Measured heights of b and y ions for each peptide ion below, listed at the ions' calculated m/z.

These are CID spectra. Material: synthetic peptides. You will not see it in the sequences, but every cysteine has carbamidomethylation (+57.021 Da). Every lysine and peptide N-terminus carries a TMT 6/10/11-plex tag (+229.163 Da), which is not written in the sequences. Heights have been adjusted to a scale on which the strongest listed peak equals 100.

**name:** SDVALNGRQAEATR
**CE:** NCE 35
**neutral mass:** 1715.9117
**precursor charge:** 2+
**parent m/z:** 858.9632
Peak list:
[317.202:2] "b1"
[347.204:12] "y3"
[432.229:27] "b2"
[476.246:2] "y4"
[521.796:2] "b8²⁺"
[531.298:8] "b3"
[547.283:3] "y5"
[585.825:1] "b9²⁺"
[593.818:3] "y11²⁺"
[602.335:10] "b4"
[621.344:5] "b10²⁺"
[643.352:51] "y12²⁺"
[675.342:6] "y6"
[685.865:5] "b11²⁺"
[700.866:7] "y13²⁺"
[715.419:7] "b5"
[721.383:5] "b12²⁺"
[771.907:10] "b13²⁺"
[829.462:100] "b6"
[831.443:3] "y7"
[886.483:2] "b7"
[888.465:2] "y8"
[1002.508:2] "y9"
[1042.584:4] "b8"
[1115.592:1] "y10"
[1170.643:3] "b9"
[1186.629:2] "y11"
[1241.680:2] "b10"
[1285.697:5] "y12"
[1370.723:12] "b11"
[1542.807:5] "b13"

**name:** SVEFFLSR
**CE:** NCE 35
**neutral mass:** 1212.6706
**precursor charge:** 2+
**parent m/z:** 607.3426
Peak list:
[175.119:12] "y1"
[262.151:7] "y2"
[317.202:19] "b1"
[375.235:10] "y3"
[399.711:2] "y6²⁺"
[416.271:18] "b2"
[522.303:13] "y4"
[545.313:98] "b3"
[669.372:93] "y5"
[692.382:66] "b4"
[798.414:29] "y6"
[839.450:100] "b5"
[897.483:29] "y7"
[952.534:48] "b6"
[1039.566:50] "b7"

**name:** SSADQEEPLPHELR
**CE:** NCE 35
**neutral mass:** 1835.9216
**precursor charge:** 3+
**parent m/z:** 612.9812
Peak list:
[277.656:4] "y4²⁺"
[288.203:16] "y2"
[317.202:3] "b1"
[326.182:39] "y5²⁺"
[382.724:1] "y6²⁺"
[404.234:3] "b2"
[417.246:9] "y3"
[431.251:48] "y7²⁺"
[475.271:21] "b3"
[495.772:4] "y8²⁺"
[554.305:8] "y4"
[560.293:4] "y9²⁺"
[590.298:47] "b4"
[624.323:2] "y10²⁺"
[651.357:91] "y5"
[681.836:1] "y11²⁺"
[710.849:8] "b11²⁺"
[717.355:2] "y12²⁺"
[718.357:37] "b5"
[760.871:2] "y13²⁺"
[764.441:9] "y6"
[775.370:41] "b12²⁺"
[831.912:7] "b13²⁺"
[847.399:42] "b6"
[861.494:100] "y7"
[976.442:58] "b7"
[990.537:8] "y8"
[1119.579:2] "y9"
[1186.579:11] "b9"

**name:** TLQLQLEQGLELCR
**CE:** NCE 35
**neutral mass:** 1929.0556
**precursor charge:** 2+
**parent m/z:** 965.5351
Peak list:
[331.218:24] "b1"
[335.150:6] "y2"
[444.302:33] "b2"
[448.234:31] "y3"
[559.287:2] "y9²⁺"
[572.361:91] "b3"
[577.276:14] "y4"
[685.445:56] "b4"
[690.360:9] "y5"
[747.382:47] "y6"
[813.503:100] "b5"
[875.440:74] "y7"
[926.587:55] "b6"
[1004.483:58] "y8"
[1055.630:85] "b7"
[1117.567:80] "y9"
[1183.688:41] "b8"
[1240.710:17] "b9"
[1245.626:59] "y10"
[1353.794:25] "b10"
[1358.710:77] "y11"
[1482.837:37] "b11"
[1486.768:40] "y12"
[1595.921:12] "b12"
[1599.852:38] "y13"
[1755.951:14] "b13"

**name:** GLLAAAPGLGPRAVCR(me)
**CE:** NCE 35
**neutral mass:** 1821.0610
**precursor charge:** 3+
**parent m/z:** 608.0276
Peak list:
[189.135:6] "y1"
[287.192:12] "b1"
[349.165:2] "y2"
[386.716:2] "y6²⁺"
[400.276:23] "b2"
[415.227:4] "y7²⁺"
[448.234:3] "y3"
[471.769:3] "y8²⁺"
[500.279:1] "y9²⁺"
[513.360:26] "b3"
[519.271:15] "y4"
[548.806:12] "y10²⁺"
[584.397:48] "b4"
[619.843:22] "y12²⁺"
[652.406:8] "b12²⁺"
[655.434:100] "b5"
[675.372:1] "y5"
[687.925:5] "b13²⁺"
[711.904:60] "y14²⁺"
[726.471:66] "b6"
[737.459:15] "b14²⁺"
[768.446:20] "y15²⁺"
[772.425:21] "y6"
[817.474:35] "b15²⁺"
[823.524:4] "b7"
[829.446:2] "y7"
[880.545:12] "b8"
[993.629:4] "b9"
[1050.651:3] "b10"
[1096.604:2] "y10"

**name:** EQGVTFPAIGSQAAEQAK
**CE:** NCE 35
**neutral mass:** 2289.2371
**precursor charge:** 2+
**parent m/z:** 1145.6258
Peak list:
[359.213:4] "b1"
[376.276:7] "y1"
[447.313:5] "y2"
[487.271:9] "b2"
[544.293:17] "b3"
[575.371:12] "y3"
[616.346:2] "y10²⁺"
[643.361:26] "b4"
[700.391:8] "y12²⁺"
[704.414:8] "y4"
[744.409:28] "b5"
[775.451:10] "y5"
[846.488:11] "y6"
[873.983:7] "y15²⁺"
[891.477:48] "b6"
[974.547:4] "y7"
[988.530:3] "b7"
[1059.567:18] "b8"
[1061.579:6] "y8"
[1118.600:46] "y9"
[1172.651:19] "b9"
[1229.673:5] "b10"
[1231.684:11] "y10"
[1302.721:5] "y11"
[1316.705:3] "b11"
[1399.774:100] "y12"
[1444.763:5] "b12"
[1515.800:5] "b13"
[1546.843:23] "y13"
[1586.838:5] "b14"
[1647.890:23] "y14"
[1715.880:10] "b15"
[1746.959:3] "y15"
[1803.980:6] "y16"
[1843.939:5] "b16"
[1914.976:7] "b17"
[1932.039:4] "y17"

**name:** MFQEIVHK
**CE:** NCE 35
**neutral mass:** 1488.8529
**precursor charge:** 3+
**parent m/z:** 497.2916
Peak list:
[257.171:60] "y2²⁺"
[306.705:24] "y3²⁺"
[361.211:4] "b1"
[363.247:16] "y4²⁺"
[376.276:64] "y1"
[427.768:2] "y5²⁺"
[508.279:7] "b2"
[513.335:100] "y2"
[557.799:21] "b7²⁺"
[565.332:2] "y7²⁺"
[612.403:34] "y3"
[636.338:11] "b3"
[725.487:3] "y4"
[765.380:67] "b4"
[878.464:37] "b5"
[977.533:26] "b6"

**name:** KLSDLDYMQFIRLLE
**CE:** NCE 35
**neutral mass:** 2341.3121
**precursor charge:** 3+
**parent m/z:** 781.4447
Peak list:
[261.145:1] "y2"
[294.218:2] "b1²⁺"
[350.760:3] "b2²⁺"
[394.276:5] "b3²⁺"
[451.789:60] "b4²⁺"
[508.331:6] "b5²⁺"
[530.330:11] "y4"
[565.845:100] "b6²⁺"
[587.428:3] "b1"
[606.826:2] "y9²⁺"
[643.414:11] "y5"
[647.376:42] "b7²⁺"
[700.512:2] "b2"
[712.897:18] "b8²⁺"
[720.881:4] "y11²⁺"
[790.482:13] "y6"
[850.460:19] "b10²⁺"
[902.571:9] "b4"
[907.002:12] "b11²⁺"
[918.541:16] "y7"
[985.053:8] "b12²⁺"
[1015.655:2] "b5"
[1041.595:10] "b13²⁺"
[1049.581:14] "y8"
[1098.137:8] "b14²⁺"
[1130.682:5] "b6"
[1212.645:32] "y9"
[1293.745:3] "b7"
[1327.672:7] "y10"
[1424.786:2] "b8"
[1440.755:16] "y11"
[1642.815:2] "y13"

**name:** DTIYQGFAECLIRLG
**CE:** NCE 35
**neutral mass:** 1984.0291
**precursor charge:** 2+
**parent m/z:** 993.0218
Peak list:
[345.197:45] "b1"
[430.737:2] "y7²⁺"
[446.245:34] "b2"
[458.309:9] "y4"
[559.329:51] "b3"
[571.393:7] "y5"
[713.861:6] "y12²⁺"
[722.392:50] "b4"
[731.423:58] "y6"
[770.403:6] "y13²⁺"
[820.927:6] "y14²⁺"
[850.451:64] "b5"
[860.466:19] "y7"
[898.964:79] "b13²⁺"
[907.472:41] "b6"
[931.503:40] "y8"
[955.506:45] "b14²⁺"
[1054.541:43] "b7"
[1078.571:21] "y9"
[1125.578:26] "b8"
[1135.593:95] "y10"
[1254.620:47] "b9"
[1263.651:45] "y11"
[1414.651:15] "b10"
[1426.715:100] "y12"
[1527.735:9] "b11"
[1539.799:25] "y13"
[1640.819:55] "b12"

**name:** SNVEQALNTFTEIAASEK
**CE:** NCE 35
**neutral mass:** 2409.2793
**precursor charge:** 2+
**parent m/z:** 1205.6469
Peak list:
[376.276:25] "y1"
[431.245:23] "b2"
[505.318:17] "y2"
[530.314:29] "b3"
[592.350:50] "y3"
[612.837:1] "y9²⁺"
[659.356:70] "b4"
[663.387:52] "y4"
[734.425:80] "y5"
[776.925:1] "y12²⁺"
[787.415:90] "b5"
[812.443:2] "y13²⁺"
[847.509:55] "y6"
[858.452:100] "b6"
[971.536:92] "b7"
[976.551:31] "y7"
[1077.599:64] "y8"
[1085.579:67] "b8"
[1186.627:22] "b9"
[1224.667:42] "y9"
[1325.715:53] "y10"
[1333.695:21] "b10"
[1434.743:15] "b11"
[1439.758:82] "y11"
[1552.842:53] "y12"
[1563.785:38] "b12"
[1623.879:42] "y13"
[1676.869:40] "b13"
[1747.906:26] "b14"
[1751.938:22] "y14"
[1818.943:18] "b15"
[1880.980:19] "y15"
[1905.976:5] "b16"
[1980.049:5] "y16"

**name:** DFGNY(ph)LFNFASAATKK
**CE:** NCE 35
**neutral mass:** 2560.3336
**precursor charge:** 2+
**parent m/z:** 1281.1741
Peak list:
[376.276:6] "y1"
[492.266:6] "b2"
[549.287:3] "b3"
[663.330:12] "b4"
[698.422:1] "y9²⁺"
[733.534:16] "y2"
[771.956:2] "y10²⁺"
[828.498:2] "y11²⁺"
[834.581:23] "y3"
[905.618:28] "y4"
[906.360:20] "b5"
[950.013:2] "y12²⁺"
[976.656:21] "y5"
[1007.034:3] "y13²⁺"
[1019.444:17] "b6"
[1035.545:7] "y14²⁺"
[1063.688:38] "y6"
[1093.540:7] "b15²⁺"
[1109.079:100] "y15²⁺"
[1134.725:35] "y7"
[1166.512:25] "b7"
[1281.793:3] "y8"
[1395.836:25] "y9"
[1427.623:20] "b9"
[1498.661:20] "b10"
[1542.904:19] "y10"
[1585.693:2] "b11"
[1655.989:12] "y11"
[1656.730:9] "b12"
[1727.767:10] "b13"
[1899.018:3] "y12"

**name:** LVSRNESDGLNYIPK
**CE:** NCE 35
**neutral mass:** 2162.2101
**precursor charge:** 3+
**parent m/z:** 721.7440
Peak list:
[237.168:1] "y2²⁺"
[343.254:5] "b1"
[376.276:13] "y1"
[400.253:2] "b5²⁺"
[442.323:3] "b2"
[464.774:7] "b6²⁺"
[473.328:100] "y2"
[508.290:2] "b7²⁺"
[517.316:5] "y7²⁺"
[529.355:5] "b3"
[565.804:87] "b8²⁺"
[586.413:10] "y3"
[594.315:5] "b9²⁺"
[650.857:8] "b10²⁺"
[685.456:1] "b4"
[707.878:23] "b11²⁺"
[749.476:6] "y4"
[789.410:80] "b12²⁺"
[845.952:78] "b13²⁺"
[861.455:3] "y13²⁺"
[863.519:6] "y5"
[894.478:2] "b14²⁺"
[910.989:11] "y14²⁺"
[928.541:1] "b6"
[976.603:2] "y6"
[1033.624:27] "y7"
[1130.600:3] "b8"
[1235.683:1] "y9"
[1300.706:2] "b10"
[1414.749:2] "b11"
[1577.812:1] "b12"
[1690.896:2] "b13"

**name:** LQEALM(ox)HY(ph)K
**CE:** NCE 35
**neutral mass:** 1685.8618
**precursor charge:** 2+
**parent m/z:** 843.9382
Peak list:
[343.254:29] "b1"
[376.276:36] "y1"
[471.313:43] "b2"
[544.264:4] "y6²⁺"
[600.355:86] "b3"
[619.305:68] "y2"
[656.304:6] "b8²⁺"
[671.393:66] "b4"
[672.815:20] "y8²⁺"
[756.364:76] "y3"
[784.477:100] "b5"
[903.400:34] "y4"
[931.512:47] "b6"
[1016.484:27] "y5"
[1068.571:34] "b7"
[1087.521:47] "y6"
[1216.563:9] "y7"
[1311.601:19] "b8"
[1344.622:2] "y8"